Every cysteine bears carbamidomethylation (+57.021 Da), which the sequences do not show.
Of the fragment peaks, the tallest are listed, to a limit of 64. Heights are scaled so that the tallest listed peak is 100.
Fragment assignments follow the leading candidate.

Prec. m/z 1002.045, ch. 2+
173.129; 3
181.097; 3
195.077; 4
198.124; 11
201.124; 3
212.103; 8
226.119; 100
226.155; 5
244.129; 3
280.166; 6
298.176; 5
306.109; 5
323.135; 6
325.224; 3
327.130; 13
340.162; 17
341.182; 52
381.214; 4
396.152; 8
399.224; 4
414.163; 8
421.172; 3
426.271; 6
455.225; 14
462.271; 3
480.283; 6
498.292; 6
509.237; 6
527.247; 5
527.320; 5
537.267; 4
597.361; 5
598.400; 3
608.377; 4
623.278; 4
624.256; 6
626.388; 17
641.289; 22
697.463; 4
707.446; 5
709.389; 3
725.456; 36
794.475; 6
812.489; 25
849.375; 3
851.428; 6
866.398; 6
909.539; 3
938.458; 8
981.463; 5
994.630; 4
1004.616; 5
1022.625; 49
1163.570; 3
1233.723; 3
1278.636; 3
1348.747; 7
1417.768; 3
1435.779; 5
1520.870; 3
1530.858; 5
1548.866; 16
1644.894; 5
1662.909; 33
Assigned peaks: y2 = 244.129; y3 = 341.182; y4 = 455.225; y9 = 981.463; y12 = 1278.636; b2 = 226.155; b4 = 426.271; b5 = 527.320; b6 = 626.388; b7 = 725.456; b8 = 812.489; b9 = 909.539; b10 = 1022.625; b12 = 1233.723; b13 = 1348.747; b14 = 1435.779; b15 = 1548.866; b16 = 1662.909; y2-H2O = 226.119; y8-H2O = 866.398; b6-H2O = 608.377; b7-H2O = 707.446; b8-H2O = 794.475; b10-H2O = 1004.616; b14-H2O = 1417.768; b14-H2O^2+ = 709.389; b15-H2O = 1530.858; b16-H2O = 1644.894; a7 = 697.463; a10 = 994.630; a15 = 1520.870; int(TV-CO) = 173.129; int(TV) = 201.124; int(PN) = 212.103; int(PTV-H2O) = 280.166; int(PTV) = 298.176; int(PND) = 327.130; int(NPQ) = 340.162; int(PTVT) = 399.224; int(PNDS) = 414.163; int(PTVTV) = 498.292; int(PNDSI) = 527.247; int(PLPND) = 537.267; int(PTVTVV) = 597.361; int(PNDSIN) = 641.289
Top hit: KPTVTVVSPLPNDSINPQP (confident, 99%)
Mods: none
Elemental formula: C89H147N23O29
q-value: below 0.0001
From protein: Protein EVI2B (Evi2b, Q8VD58)
Location: 354-372
Taxon: Mus musculus
Precursor neutral mass: 2002.075 Da
Residues the ladder does not order: K1-P2, T3-V4, P11-N12, Q18-P19

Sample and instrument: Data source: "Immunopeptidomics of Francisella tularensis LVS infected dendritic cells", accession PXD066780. These peptides were analyzed without prior protease digestion. The mass spectrometer was Q Exactive.